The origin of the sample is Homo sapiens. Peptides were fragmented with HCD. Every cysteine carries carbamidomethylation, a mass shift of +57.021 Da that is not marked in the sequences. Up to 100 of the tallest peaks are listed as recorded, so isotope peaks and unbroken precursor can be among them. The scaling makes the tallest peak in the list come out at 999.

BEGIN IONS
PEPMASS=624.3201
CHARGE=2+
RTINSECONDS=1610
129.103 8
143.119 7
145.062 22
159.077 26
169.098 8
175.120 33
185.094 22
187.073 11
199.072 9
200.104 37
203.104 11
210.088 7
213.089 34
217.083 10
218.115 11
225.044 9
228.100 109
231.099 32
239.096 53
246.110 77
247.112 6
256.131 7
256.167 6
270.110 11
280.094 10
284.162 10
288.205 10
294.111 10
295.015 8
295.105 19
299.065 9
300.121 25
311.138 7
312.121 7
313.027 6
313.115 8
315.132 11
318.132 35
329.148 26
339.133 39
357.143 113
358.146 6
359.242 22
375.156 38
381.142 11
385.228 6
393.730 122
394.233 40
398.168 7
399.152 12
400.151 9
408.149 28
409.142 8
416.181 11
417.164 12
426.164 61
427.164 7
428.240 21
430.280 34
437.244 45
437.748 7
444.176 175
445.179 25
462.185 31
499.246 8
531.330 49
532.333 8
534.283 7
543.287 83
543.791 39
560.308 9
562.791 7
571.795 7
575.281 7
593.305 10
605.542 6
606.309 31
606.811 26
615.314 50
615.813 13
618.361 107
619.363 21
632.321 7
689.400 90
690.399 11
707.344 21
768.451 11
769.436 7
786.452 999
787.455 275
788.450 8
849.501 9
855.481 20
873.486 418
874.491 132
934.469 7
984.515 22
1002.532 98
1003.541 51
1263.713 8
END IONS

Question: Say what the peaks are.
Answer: 175.12 = y1; 288.21 = y2; 359.24 = y3; 430.28 = y4; 531.33 = y5; 618.36 = y6; 689.40 = y7; 786.45 = y8; 393.73 = y8²⁺; 873.49 = y9; 437.24 = y9²⁺; 1002.53 = y10; 145.06 = b2; 246.11 = b3; 375.16 = b4; 462.19 = b5; 855.48 = y9-H2O; 428.24 = y9-H2O²⁺; 984.52 = y10-H2O; 543.29 = y11-H2O²⁺; 571.80 = y12-H2O²⁺; 228.10 = b3-H2O; 357.14 = b4-H2O; 444.18 = b5-H2O; 218.12 = a3; 615.31 = precursor-H2O²⁺; 159.08 = internal GT; 169.10 = internal PA; 185.09 = internal SP; 199.07 = internal ES-H2O; 203.10 = internal TE-CO; 213.09 = internal TE-H2O; 217.08 = internal ES; 231.10 = internal TE; 256.13 = internal SPA; 256.17 = internal AAL; 300.12 = internal TES-H2O; 318.13 = internal TES; 247.11 = b3 13C; 358.15 = b4-H2O 13C; 394.23 = y8²⁺ 13C; 437.75 = y9²⁺ 13C; 445.18 = b5-H2O 13C; 532.33 = y5 13C; 543.79 = y11-H2O²⁺ 13C; 615.81 = precursor-H2O²⁺ 13C; 619.36 = y6 13C; 690.40 = y7 13C; 787.46 = y8 13C; 874.49 = y9 13C; 1003.54 = y10 13C

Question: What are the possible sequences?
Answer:
#1 SGTESPASTAALR (prob. 0.99)